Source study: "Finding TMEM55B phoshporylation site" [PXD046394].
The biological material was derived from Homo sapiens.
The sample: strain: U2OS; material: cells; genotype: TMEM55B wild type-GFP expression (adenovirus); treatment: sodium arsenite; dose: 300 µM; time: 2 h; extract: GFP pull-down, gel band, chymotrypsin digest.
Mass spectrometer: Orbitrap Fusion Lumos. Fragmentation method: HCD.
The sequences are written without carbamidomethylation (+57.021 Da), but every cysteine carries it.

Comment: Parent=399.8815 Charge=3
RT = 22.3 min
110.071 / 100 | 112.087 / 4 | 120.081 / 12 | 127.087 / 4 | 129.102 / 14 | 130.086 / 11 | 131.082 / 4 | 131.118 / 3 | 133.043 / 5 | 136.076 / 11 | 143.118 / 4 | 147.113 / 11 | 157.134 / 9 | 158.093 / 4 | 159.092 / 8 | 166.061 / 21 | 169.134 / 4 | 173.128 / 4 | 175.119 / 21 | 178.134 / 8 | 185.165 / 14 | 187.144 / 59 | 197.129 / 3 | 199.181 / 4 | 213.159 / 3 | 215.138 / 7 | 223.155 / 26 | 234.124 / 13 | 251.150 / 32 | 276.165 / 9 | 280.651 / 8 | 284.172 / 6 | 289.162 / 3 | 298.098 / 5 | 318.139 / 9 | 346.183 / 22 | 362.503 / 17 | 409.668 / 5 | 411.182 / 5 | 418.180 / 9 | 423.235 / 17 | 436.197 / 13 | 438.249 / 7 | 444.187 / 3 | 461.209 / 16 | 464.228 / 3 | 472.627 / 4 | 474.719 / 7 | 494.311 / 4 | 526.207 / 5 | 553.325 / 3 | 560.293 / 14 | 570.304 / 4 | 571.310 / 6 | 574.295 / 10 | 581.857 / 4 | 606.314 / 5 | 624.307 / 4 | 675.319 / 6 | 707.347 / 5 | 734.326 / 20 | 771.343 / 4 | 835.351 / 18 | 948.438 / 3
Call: VITLM(+15.99)DAPGHK
Confidence: firm, 99%
Modified residues: oxidation on M5 | Precursor error: +0.3 ppm | Intensity explained: 25% | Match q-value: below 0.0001 | Protein match: HBS1-like protein (HBS1L, Q9Y450) | Residues: 339-349 | Taxon: Homo sapiens | Neutral mass: 1196.623 Da | Order taken from the database: V1-I2, T3-L4, D6-A7, P8-G9
Identified fragments: y1 +K 147.11, y2 +H 284.17, y4 +PG 438.25, y6 +DA 624.31, y7 +M(+15.99) 771.34, b2 +VI 213.16, y1-H2O 129.10, y1-NH3 130.09, y7-CH4SO 707.35, a2 185.17, immonium H 110.07
Apparently also in the isolation window: LHICDHFTR, 3+, precursor 400.20. Ions: y1 175.12, b2 251.15, y2 276.17, y3 423.24, y4 560.29, y5 675.32, y6 835.35, y7 948.44